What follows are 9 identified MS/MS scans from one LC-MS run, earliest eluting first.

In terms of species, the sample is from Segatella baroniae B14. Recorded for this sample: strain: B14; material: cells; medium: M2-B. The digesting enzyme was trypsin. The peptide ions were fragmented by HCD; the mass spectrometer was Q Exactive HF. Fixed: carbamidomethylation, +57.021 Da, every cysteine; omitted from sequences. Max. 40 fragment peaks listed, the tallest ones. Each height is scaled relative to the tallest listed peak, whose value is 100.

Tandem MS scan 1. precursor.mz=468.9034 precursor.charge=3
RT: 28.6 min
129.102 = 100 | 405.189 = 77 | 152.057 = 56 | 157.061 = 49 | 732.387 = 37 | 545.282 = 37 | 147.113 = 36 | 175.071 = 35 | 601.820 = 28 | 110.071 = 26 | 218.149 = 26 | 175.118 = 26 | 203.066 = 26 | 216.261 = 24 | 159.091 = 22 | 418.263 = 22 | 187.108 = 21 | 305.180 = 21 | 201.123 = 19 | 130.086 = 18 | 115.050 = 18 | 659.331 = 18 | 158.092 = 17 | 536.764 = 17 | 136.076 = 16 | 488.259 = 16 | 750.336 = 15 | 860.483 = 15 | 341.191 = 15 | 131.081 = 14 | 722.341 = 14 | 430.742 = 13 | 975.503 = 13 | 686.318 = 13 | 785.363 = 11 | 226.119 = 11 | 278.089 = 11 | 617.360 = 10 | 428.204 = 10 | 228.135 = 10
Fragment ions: 147.113 is y1 +K, 218.149 is y2 +A, 305.180 is y3 +S, 418.263 is y4 +L, 617.360 is y6 +AQ, 732.387 is y7 +D, 860.483 is y8 +K, 430.742 is y8++, 975.503 is y9 +D, 488.259 is y9++, 545.282 is y10++ +N, 601.820 is y11++ +L, 659.331 is y12++ +D, 203.066 is b2 +SD, 129.102 is y1-H2O, 130.086 is y1-NH3, 201.123 is y2-NH3, 536.764 is y10-NH3++, 175.071 is a2, 228.135 is internal-LN
Potential peptides:
- SDLNDKDAQLSAK (prob. 0.99)
Modifications: none | Formula: C57H97N17O24 | Theoretical neutral mass: 1403.6892 Da | Order not shown by the fragments: A8-Q9

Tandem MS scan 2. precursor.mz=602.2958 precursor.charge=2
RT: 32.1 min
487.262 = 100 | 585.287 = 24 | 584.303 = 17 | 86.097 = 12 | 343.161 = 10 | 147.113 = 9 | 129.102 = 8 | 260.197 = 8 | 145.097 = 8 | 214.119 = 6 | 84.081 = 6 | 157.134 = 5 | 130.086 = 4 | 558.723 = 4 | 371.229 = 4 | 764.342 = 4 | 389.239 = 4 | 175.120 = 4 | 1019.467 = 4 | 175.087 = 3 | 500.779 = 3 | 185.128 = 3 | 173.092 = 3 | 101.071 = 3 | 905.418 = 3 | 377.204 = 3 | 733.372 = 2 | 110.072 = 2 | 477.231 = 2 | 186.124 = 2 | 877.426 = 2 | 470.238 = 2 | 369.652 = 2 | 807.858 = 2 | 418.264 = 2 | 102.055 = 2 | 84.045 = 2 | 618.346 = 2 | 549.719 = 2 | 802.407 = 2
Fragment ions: 147.113 is y1 +K, 418.264 is y4 +TAV, 618.346 is y6 +AE, 733.372 is y7 +D, 905.418 is y9 +GD, 1019.467 is y10 +N, 185.128 is b2 +LA, 129.102 is y1-H2O, 130.086 is y1-NH3, 157.134 is a2, 84.045 is imm(E-H2O), 84.081 is imm(K-NH3), 86.097 is imm(L/I), 102.055 is imm(E)
Potential peptides:
- LANGDDAETAVK (prob. 0.99)
Modifications: none | Formula: C49H82N14O21 | Theoretical neutral mass: 1202.5779 Da | Order not shown by the fragments: L1-A2, G4-D5, A7-E8, T9-V11

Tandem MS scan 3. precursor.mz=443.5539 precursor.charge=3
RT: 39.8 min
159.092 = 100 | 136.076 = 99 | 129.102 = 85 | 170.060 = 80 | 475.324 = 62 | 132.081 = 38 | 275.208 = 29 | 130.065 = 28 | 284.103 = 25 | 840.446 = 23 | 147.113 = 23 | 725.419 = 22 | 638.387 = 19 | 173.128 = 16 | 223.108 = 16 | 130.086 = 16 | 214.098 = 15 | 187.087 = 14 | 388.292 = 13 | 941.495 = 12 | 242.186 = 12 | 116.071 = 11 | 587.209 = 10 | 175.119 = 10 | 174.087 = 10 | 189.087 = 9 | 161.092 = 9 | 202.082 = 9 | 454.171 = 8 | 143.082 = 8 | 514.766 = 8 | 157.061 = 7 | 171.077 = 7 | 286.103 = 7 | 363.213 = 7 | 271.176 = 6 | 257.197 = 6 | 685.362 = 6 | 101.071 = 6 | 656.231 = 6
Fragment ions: 147.113 is y1 +K, 275.208 is y2 +K, 388.292 is y3 +L, 475.324 is y4 +S, 638.387 is y5 +Y, 725.419 is y6 +S, 363.213 is y6++, 840.446 is y7 +D, 941.495 is y8 +T, 514.766 is y9++ +S, 129.102 is y1-H2O, 130.086 is y1-NH3, 257.197 is y2-H2O, 284.103 is b2-NH3, 587.209 is b5-NH3, 161.092 is internal-ST-CO, 171.077 is internal-ST-H2O, 174.087 is internal-NS-CO, 189.087 is internal-ST, 202.082 is internal-NS, 242.186 is internal-LK, 136.076 is imm(Y), 159.092 is imm(W)
Potential peptides:
- WNSTDSYSLKK (prob. 0.99)
Modifications: none | Formula: C59H89N15O20 | Theoretical neutral mass: 1327.6408 Da | Order not shown by the fragments: W1-N2

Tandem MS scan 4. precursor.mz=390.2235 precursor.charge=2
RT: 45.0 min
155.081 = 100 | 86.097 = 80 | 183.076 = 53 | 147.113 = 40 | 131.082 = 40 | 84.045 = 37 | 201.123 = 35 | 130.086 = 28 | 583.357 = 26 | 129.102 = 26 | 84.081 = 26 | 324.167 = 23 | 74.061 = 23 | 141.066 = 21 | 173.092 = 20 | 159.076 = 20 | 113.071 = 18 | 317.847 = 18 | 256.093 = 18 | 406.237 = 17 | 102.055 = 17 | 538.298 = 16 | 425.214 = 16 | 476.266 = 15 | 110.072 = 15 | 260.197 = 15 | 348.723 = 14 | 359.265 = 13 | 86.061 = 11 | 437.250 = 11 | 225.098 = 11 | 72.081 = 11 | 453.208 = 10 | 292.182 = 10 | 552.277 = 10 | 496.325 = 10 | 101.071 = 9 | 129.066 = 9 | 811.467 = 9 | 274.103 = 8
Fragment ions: 425.214 is y3 +SYR, 538.298 is y4 +L, 129.066 is b2 +GA, 101.071 is a2, 86.097 is imm(L/I)
Potential peptides:
- GAILSYR (prob. 0.90)
Modifications: none | Formula: C35H58N10O10 | Theoretical neutral mass: 778.4337 Da | Order not shown by the fragments: G1-A2, S5-R7
Probable second peptide in the scan: EAGTDLSHVIK (3+, m/z 390.54): 147.113 is y1, 260.197 is y2, 359.265 is y3, 496.325 is y4, 583.357 is y5, 811.467 is y7

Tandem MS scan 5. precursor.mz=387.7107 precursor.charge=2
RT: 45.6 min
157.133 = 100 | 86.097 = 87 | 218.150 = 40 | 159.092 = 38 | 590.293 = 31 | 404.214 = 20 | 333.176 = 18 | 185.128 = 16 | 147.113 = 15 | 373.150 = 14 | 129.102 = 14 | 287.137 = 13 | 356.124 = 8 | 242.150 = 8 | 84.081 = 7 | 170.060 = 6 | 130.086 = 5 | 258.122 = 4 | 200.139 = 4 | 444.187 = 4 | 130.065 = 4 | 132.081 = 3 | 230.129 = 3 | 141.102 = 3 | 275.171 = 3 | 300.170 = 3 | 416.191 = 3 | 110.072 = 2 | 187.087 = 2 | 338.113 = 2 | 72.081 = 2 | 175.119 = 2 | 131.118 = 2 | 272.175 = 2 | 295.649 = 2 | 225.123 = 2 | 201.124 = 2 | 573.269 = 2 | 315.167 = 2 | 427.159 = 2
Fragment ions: 147.113 is y1 +K, 218.150 is y2 +A, 333.176 is y3 +D, 404.214 is y4 +A, 590.293 is y5 +W, 295.649 is y5++, 185.128 is b2 +AL, 129.102 is y1-H2O, 130.086 is y1-NH3, 200.139 is y2-H2O, 201.124 is y2-NH3, 315.167 is y3-H2O, 573.269 is y5-NH3, 287.137 is y5-NH3++, 157.133 is a2, 230.129 is internal-WA-CO, 258.122 is internal-WA, 272.175 is internal-LW-CO, 300.170 is internal-LW, 373.150 is internal-WAD, 444.187 is internal-WADA, 84.081 is imm(K-NH3), 86.097 is imm(L/I), 159.092 is imm(W)
Potential peptides:
- ALWADAK (prob. 0.99)
Modifications: none | Formula: C36H55N9O10 | Theoretical neutral mass: 773.4072 Da | Order not shown by the fragments: A1-L2

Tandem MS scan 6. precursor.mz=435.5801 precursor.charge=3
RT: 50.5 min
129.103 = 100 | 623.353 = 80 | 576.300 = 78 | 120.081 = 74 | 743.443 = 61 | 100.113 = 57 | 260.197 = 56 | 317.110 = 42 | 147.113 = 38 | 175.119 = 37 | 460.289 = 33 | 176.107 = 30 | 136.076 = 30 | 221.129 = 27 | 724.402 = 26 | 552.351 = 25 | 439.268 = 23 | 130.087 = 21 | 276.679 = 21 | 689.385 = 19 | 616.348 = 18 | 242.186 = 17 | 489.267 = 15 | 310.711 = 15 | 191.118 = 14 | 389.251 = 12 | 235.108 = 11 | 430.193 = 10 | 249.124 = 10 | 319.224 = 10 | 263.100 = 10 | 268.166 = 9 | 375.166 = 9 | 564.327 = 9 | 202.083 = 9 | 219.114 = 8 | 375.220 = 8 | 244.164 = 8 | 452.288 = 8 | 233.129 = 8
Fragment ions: 147.113 is y1 +K, 260.197 is y2 +L, 375.220 is y3 +D, 489.267 is y4 +N, 576.300 is y5 +S, 689.385 is y6 +I, 242.186 is b2 +LK, 616.348 is b5 +INM(ox), 129.103 is y1-H2O, 130.087 is y1-NH3, 452.288 is b4-NH3, 552.351 is b5-CH4SO, 317.110 is internal-SND, 430.193 is internal-ISND
Potential peptides:
- LKINM(ox)ISNDLK (prob. 0.99)
Modifications: oxidation on M5 | Formula: C56H101N15O18S | Theoretical neutral mass: 1303.7170 Da | Order not shown by the fragments: L1-K2, I3-M5
Probable second peptide in the scan: FTYALTR (2+, m/z 436.24): 175.119 is y1, 249.124 is b2, 389.251 is y3, 460.289 is y4, 623.353 is y5, 724.402 is y6

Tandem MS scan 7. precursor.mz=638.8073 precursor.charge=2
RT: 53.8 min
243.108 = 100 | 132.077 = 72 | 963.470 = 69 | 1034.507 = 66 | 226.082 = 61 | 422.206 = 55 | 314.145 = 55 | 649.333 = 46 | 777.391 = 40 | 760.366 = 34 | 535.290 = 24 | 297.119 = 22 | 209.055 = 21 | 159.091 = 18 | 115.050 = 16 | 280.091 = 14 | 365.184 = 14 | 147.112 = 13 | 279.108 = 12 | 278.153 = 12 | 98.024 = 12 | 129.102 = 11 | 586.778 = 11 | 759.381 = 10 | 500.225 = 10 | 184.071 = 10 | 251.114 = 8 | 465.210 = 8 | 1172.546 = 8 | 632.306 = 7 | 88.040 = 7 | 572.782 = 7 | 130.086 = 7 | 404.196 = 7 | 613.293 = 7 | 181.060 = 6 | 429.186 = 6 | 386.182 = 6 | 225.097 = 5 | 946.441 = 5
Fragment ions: 147.112 is y1 +K, 278.153 is y2 +M, 365.184 is y3 +S, 422.206 is y4 +G, 535.290 is y5 +I, 649.333 is y6 +N, 777.391 is y7 +Q, 963.470 is y8 +W, 1034.507 is y9 +A, 243.108 is b2 +NQ, 314.145 is b3 +A, 500.225 is b4 +W, 129.102 is y1-H2O, 130.086 is y1-NH3, 404.196 is y4-H2O, 632.306 is y6-NH3, 759.381 is y7-H2O, 760.366 is y7-NH3, 946.441 is y8-NH3, 572.782 is y10-H2O++, 225.097 is b2-H2O, 226.082 is b2-NH3, 297.119 is b3-NH3, 386.182 is internal-QAW, 429.186 is internal-WQN, 159.091 is imm(W)
Potential peptides:
- NQAWQNIGSMK (prob. 0.99)
Modifications: none | Formula: C54H85N17O17S | Theoretical neutral mass: 1275.6030 Da | Order not shown by the fragments: N1-Q2

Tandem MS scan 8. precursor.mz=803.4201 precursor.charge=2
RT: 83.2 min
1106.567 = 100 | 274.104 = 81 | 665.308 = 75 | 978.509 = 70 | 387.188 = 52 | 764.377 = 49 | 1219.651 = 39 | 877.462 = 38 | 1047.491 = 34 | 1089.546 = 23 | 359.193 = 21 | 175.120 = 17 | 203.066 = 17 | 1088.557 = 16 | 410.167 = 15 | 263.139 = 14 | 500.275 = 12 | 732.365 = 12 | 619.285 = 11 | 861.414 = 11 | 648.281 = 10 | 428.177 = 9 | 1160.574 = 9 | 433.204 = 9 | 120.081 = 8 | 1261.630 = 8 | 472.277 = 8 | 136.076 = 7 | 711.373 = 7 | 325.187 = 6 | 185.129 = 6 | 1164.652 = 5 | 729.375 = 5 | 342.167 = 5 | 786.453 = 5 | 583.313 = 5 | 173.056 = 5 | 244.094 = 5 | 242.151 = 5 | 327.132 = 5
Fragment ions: 175.120 is y1 +R, 665.308 is y5, 764.377 is y6 +V, 877.462 is y7 +I, 978.509 is y8 +T, 1106.567 is y9 +Q, 1219.651 is y10 +I, 203.066 is b2 +SD, 274.104 is b3 +A, 387.188 is b4 +L, 500.275 is b5 +I, 729.375 is b7 +QT, 648.281 is y5-NH3, 1088.557 is y9-H2O, 1089.546 is y9-NH3, 711.373 is b7-H2O, 359.193 is a4, 472.277 is a5, 185.129 is internal-AL, 242.151 is internal-IQ, 120.081 is imm(F)
Potential peptides:
- SDALIQTIVPFMDR (prob. 0.99)
Modifications: none | Formula: C71H116N18O22S | Theoretical neutral mass: 1604.8232 Da | Order not shown by the fragments: S1-D2, P10-D13

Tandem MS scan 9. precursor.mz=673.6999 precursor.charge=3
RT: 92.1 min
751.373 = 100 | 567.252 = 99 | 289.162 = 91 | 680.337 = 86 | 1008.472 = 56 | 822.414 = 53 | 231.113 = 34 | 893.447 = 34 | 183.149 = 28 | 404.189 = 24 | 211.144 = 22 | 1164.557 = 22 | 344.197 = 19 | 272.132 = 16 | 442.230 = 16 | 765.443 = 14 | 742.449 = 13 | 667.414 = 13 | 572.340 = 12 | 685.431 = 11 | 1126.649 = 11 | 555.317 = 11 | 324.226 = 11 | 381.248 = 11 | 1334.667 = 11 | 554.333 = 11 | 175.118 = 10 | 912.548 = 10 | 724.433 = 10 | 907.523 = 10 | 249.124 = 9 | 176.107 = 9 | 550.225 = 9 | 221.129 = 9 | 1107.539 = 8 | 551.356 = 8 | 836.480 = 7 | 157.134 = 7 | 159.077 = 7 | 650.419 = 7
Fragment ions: 175.118 is y1 +R, 289.162 is y2 +N, 404.189 is y3 +D, 567.252 is y4 +Y, 680.337 is y5 +L, 751.373 is y6 +A, 822.414 is y7 +A, 893.447 is y8 +A, 1008.472 is y9 +D, 1107.539 is y10 +V, 1164.557 is y11 +G, 1334.667 is y13 +GL, 249.124 is b2 +FT, 572.340 is b5 +LPI, 685.431 is b6 +I, 742.449 is b7 +G, 912.548 is b9 +LG, 1126.649 is b11 +VD, 272.132 is y2-NH3, 550.225 is y4-NH3, 231.113 is b2-H2O, 344.197 is b3-H2O, 554.333 is b5-H2O, 667.414 is b6-H2O, 724.433 is b7-H2O, 221.129 is a2, 183.149 is internal-LP-CO, 211.144 is internal-LP, 324.226 is internal-LPI, 381.248 is internal-PIIG, 551.356 is internal-PIIGLG
Potential peptides:
- FTLPIIGLGVDAAALYDNR (prob. 0.99)
Modifications: none | Formula: C93H147N23O27 | Theoretical neutral mass: 2018.0837 Da | Order not shown by the fragments: F1-T2, L3-I5